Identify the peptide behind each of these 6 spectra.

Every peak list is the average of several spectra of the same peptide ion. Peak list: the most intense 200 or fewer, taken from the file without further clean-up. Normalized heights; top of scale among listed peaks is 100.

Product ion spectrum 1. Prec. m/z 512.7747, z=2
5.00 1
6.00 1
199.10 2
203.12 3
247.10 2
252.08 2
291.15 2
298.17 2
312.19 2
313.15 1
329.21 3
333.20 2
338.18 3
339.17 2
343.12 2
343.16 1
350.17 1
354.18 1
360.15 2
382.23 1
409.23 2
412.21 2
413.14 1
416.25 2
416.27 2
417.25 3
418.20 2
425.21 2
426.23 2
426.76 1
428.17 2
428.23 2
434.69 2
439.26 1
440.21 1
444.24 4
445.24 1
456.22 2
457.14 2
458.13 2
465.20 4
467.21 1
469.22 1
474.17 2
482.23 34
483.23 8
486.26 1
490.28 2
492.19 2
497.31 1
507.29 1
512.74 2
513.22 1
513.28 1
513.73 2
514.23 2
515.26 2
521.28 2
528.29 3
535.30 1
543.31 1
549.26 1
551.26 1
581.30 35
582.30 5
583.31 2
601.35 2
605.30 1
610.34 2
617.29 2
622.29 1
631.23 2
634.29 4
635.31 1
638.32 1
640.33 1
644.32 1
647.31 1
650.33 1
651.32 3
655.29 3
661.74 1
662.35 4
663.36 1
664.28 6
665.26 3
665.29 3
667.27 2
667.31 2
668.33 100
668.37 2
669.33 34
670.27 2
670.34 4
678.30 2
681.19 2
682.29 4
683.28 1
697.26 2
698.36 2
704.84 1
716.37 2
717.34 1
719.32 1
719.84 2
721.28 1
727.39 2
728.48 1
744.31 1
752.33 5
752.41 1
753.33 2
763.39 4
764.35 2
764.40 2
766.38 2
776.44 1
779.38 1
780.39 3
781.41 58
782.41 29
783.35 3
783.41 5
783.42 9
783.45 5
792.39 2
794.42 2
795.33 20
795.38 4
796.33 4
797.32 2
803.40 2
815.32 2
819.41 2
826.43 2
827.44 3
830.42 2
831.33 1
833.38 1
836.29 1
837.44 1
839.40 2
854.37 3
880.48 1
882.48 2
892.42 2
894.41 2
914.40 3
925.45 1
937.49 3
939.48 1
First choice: SGVISVGSYR, near certain
PTMs: none; Molecular formula: C44H73N13O15; Bond coverage: 8 of 9
Assignments:
- 668.33: y6
- 781.41: y7
- 581.30: y5
- 482.23: y4
- 669.33: y6+i
- 782.41: y7+i
- 783.42: y7+2i
- 483.23: y4+i
- 582.30: y5+i
- 783.41: y7+2i
- 444.24: b5
- 763.39: y7-H2O
- 465.20: y4-NH3
- 670.34: y6+2i
- 338.18: y2
- 937.49: y9
- 291.15: y5²⁺
- 426.23: b5-H2O
- 583.31: y5+2i
- 416.25: a5
- 764.40: y7-H2O+i
- 425.21: y3
- 543.31: b6
- 880.48: y8
- 445.24: b5+i

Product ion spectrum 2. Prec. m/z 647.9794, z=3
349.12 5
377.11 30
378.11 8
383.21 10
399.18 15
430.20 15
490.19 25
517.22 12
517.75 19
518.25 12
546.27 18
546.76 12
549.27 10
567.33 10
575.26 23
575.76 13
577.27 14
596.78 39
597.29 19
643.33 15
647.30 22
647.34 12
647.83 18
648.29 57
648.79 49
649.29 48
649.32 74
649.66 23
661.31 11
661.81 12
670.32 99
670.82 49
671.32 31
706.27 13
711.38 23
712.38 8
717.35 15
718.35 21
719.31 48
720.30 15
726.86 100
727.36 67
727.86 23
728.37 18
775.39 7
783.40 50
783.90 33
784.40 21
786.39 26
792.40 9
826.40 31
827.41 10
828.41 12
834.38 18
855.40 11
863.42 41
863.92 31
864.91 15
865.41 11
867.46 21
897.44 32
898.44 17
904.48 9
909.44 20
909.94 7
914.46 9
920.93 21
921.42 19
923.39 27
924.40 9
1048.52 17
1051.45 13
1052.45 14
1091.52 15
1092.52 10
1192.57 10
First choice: TDC(cam)LLFTGHADGSIAAHR, near certain
PTMs: carbamidomethylation on C3; Molecular formula: C82H128N26O27S; Bond coverage: 13 of 17
Assignments:
- 726.86: y14²⁺
- 670.32: y13²⁺
- 727.36: y14²⁺+i
- 783.40: y15²⁺
- 670.82: y13²⁺+i
- 863.42: y16²⁺
- 596.78: y12²⁺
- 783.90: y15²⁺+i
- 897.44: y9
- 863.92: y16²⁺+i
- 671.32: y13²⁺+2i
- 826.40: y8
- 377.11: b3
- 490.19: b4
- 727.86: y14²⁺+2i
- 711.38: y7
- 920.93: y17²⁺
- 718.35: y14-NH3²⁺
- 784.40: y15²⁺+2i
- 517.75: y10²⁺
- 597.29: y12²⁺+i
- 921.42: y17²⁺+i
- 728.37: y14²⁺+3i
- 546.27: y11²⁺
- 898.44: y9+i
- 1091.52: y11
- 518.25: y10²⁺+i
- 546.76: y11²⁺+i
- 661.81: y13-NH3²⁺
- 661.31: y13-H2O²⁺
- 827.41: y8+i
- 1192.57: y12
- 383.21: y3
- 567.33: y5
- 1092.52: y11+i
- 378.11: b3+i
- 712.38: y7+i

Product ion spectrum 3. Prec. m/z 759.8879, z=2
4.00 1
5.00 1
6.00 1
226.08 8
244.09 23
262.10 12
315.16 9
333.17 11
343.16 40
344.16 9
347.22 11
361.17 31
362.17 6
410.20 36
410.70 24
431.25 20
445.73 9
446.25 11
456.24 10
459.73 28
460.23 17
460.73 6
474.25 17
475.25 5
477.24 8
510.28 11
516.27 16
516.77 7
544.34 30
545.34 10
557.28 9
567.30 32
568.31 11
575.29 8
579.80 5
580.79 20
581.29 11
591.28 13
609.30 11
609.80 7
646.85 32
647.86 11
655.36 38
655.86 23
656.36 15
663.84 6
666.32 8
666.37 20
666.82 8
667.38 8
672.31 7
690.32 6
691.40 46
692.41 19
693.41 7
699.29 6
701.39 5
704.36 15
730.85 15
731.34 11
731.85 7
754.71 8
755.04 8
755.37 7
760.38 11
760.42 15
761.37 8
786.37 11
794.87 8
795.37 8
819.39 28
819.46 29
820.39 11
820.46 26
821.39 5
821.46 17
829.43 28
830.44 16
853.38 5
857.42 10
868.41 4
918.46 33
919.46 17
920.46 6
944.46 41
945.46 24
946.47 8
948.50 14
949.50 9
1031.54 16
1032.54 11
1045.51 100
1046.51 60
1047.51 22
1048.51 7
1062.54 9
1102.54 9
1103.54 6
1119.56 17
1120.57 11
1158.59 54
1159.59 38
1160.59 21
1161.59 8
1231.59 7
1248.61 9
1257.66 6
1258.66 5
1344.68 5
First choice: SSSVITDYVGYLSK, near certain
PTMs: none; Molecular formula: C68H107N15O24; Bond coverage: 10 of 13
Assignments:
- 1045.51: y9
- 1046.51: y9+i
- 1158.59: y10
- 944.46: y8
- 343.16: b4-H2O
- 1159.59: y10+i
- 567.30: y5
- 361.17: b4
- 829.43: y7
- 945.46: y8+i
- 244.09: b3-H2O
- 1047.51: y9+2i
- 1160.59: y10+2i
- 666.37: y6
- 474.25: b5
- 830.44: y7+i
- 262.10: b3
- 510.28: y4
- 347.22: y3
- 333.17: a4
- 446.25: a5
- 568.31: y5+i
- 456.24: b5-H2O
- 557.28: b6-H2O
- 344.16: b4-H2O+i
- 575.29: b6
- 667.38: y6+i
- 946.47: y8+2i
- 1161.59: y10+3i
- 1048.51: y9+3i
- 672.31: b7-H2O
- 362.17: b4+i
- 690.32: b7
- 1257.66: y11
- 663.84: y12-H2O²⁺
- 475.25: b5+i
- 579.80: y10²⁺
- 1258.66: y11+i
- 1344.68: y12
- 853.38: b8

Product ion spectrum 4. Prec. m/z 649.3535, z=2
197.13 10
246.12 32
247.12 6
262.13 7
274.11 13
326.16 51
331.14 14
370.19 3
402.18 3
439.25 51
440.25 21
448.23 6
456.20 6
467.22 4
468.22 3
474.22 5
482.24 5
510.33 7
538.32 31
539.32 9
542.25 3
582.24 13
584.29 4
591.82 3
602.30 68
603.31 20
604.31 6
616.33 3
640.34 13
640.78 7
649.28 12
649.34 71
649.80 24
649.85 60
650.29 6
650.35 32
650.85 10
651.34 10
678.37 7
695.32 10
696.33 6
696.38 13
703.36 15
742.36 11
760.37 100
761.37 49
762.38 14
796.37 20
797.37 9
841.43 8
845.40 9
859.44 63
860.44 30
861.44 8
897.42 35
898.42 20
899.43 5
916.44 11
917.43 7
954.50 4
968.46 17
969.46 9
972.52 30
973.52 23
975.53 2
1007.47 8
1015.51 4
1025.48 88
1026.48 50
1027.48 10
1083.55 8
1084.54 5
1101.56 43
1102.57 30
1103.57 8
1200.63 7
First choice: PVELVGTPGSVDK, near certain
PTMs: none; Molecular formula: C57H96N14O20; Bond coverage: 9 of 12
Assignments:
- 760.37: y8
- 649.34: prec²⁺
- 602.30: y6
- 859.44: y9
- 649.85: prec²⁺+i
- 439.25: b4
- 326.16: b3
- 761.37: y8+i
- 1101.56: y11
- 650.35: prec²⁺+2i
- 538.32: b5
- 972.52: y10
- 1102.57: y11+i
- 860.44: y9+i
- 973.52: y10+i
- 440.25: b4+i
- 603.31: y6+i
- 703.36: y7
- 762.38: y8+2i
- 640.34: prec-H2O²⁺
- 696.38: b7
- 742.36: y8-H2O
- 650.85: prec²⁺+3i
- 197.13: b2
- 539.32: b5+i
- 1103.57: y11+2i
- 841.43: y9-H2O
- 861.44: y9+2i
- 1083.55: y11-H2O
- 262.13: y2
- 1200.63: y12
- 678.37: b7-H2O
- 510.33: a5
- 456.20: int(PGSVD)
- 448.23: y4
- 604.31: y6+2i
- 1084.54: y11-NH3
- 584.29: y6-H2O
- 954.50: y10-H2O
- 591.82: y12-H2O²⁺

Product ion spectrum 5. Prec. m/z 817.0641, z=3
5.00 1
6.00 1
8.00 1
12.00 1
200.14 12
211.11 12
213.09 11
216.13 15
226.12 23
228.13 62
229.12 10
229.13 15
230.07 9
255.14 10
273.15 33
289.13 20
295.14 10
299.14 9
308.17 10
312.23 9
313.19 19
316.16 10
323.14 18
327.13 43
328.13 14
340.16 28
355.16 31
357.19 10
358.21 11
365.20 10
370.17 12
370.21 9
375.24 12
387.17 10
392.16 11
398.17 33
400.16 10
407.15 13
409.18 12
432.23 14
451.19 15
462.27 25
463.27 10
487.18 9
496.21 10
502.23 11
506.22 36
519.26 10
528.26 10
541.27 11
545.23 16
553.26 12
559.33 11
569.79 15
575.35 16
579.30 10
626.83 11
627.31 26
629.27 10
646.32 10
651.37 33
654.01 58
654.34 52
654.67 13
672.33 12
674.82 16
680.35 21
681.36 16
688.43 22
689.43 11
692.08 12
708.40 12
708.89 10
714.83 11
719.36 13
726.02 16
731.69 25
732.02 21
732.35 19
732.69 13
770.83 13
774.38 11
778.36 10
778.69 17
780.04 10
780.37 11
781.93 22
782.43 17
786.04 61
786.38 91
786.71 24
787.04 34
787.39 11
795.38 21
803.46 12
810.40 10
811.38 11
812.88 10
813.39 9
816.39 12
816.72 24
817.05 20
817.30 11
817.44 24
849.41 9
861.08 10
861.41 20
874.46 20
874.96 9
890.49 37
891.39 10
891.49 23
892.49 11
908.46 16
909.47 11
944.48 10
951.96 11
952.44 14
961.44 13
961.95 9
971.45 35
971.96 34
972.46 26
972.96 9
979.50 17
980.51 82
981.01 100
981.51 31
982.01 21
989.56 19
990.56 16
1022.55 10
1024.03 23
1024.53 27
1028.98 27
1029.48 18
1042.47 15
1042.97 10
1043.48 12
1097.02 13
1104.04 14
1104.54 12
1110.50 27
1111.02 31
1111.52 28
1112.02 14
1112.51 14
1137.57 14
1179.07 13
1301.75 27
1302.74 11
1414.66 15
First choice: QNC(cam)SPDNAFNPSKVSDLLSSLR, near certain
PTMs: carbamidomethylation on C3; Molecular formula: C102H165N31O37S; Bond coverage: 16 of 21
Assignments:
- 981.01: y18²⁺+i
- 980.51: y18²⁺
- 327.13: int(PDN)
- 890.49: y8
- 651.37: y12²⁺
- 398.17: int(PDNA)
- 981.51: y18²⁺+2i
- 1024.53: y19²⁺+i
- 1028.98: b19-H2O²⁺
- 1301.75: y12
- 462.27: y4
- 1024.03: y19²⁺
- 891.49: y8+i
- 781.93: y14²⁺
- 688.43: y6
- 982.01: y18²⁺+3i
- 874.46: y16²⁺
- 989.56: y9
- 313.19: int(PSK)
- 1029.48: b19-H2O²⁺+i
- 782.43: y14²⁺+i
- 545.23: int(PDNAF)
- 575.35: y5
- 990.56: y9+i
- 328.13: int(PDN)+i
- 1104.04: y20²⁺
- 803.46: y7
- 1104.54: y20²⁺+i
- 375.24: y3
- 708.40: y13²⁺
- 559.33: y10²⁺
- 892.49: y8+2i
- 1302.74: y12+i
- 689.43: y6+i
- 811.38: prec-NH3³⁺
- 358.21: y3-NH3
- 774.38: y21³⁺
- 463.27: y4+i
- 299.14: int(NPS)
- 874.96: y16²⁺+i

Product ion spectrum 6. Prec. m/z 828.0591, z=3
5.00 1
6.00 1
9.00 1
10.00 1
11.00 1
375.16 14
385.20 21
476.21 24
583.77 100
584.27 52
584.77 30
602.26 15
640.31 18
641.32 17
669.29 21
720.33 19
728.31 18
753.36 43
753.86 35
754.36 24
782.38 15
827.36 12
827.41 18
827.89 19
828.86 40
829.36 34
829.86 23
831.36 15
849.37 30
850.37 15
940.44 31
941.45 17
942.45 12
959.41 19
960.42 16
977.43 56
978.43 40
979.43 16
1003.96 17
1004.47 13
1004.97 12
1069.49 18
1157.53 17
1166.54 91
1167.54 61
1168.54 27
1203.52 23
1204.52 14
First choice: TLC(cam)TPFEQPELPEGTLC(cam)FASGK, near certain
PTMs: carbamidomethylation on C3 and carbamidomethylation on C17; Molecular formula: C109H168N26O36S2; Bond coverage: 11 of 21
Assignments:
- 583.77: y11²⁺
- 1166.54: y11
- 1167.54: y11+i
- 977.43: b8
- 584.27: y11²⁺+i
- 753.36: y14²⁺
- 978.43: b8+i
- 753.86: y14²⁺+i
- 940.44: y9
- 849.37: b7
- 584.77: y11²⁺+2i
- 1168.54: y11+2i
- 754.36: y14²⁺+2i
- 476.21: b4
- 1203.52: b10
- 669.29: y6
- 959.41: b8-H2O
- 720.33: b6
- 1069.49: y10
- 640.31: y12²⁺
- 728.31: int(PFEQPE)
- 1003.96: y18²⁺
- 941.45: y9+i
- 979.43: b8+2i
- 960.42: b8-H2O+i
- 850.37: b7+i
- 782.38: y7
- 831.36: b7-H2O
- 1204.52: b10+i
- 375.16: b3
- 1004.47: y18²⁺+i
- 1004.97: y18²⁺+2i
- 942.45: y9+2i

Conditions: Sample origin: Zea mays. MS2 fragmentation method: CID.